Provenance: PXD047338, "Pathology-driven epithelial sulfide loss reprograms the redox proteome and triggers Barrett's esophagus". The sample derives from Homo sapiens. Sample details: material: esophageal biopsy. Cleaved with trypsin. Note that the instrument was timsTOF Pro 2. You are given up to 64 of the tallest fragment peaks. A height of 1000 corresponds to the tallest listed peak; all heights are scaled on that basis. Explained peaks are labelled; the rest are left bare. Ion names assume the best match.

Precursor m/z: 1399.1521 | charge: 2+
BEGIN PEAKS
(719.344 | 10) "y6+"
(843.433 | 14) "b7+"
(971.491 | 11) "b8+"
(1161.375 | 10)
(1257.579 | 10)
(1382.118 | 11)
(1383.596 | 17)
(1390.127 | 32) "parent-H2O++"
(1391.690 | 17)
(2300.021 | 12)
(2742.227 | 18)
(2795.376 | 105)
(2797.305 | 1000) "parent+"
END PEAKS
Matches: {"QTVSQWLQTLSGM(+15.99)SASDELDDSQVR": "60%", "something unlisted": "40%"}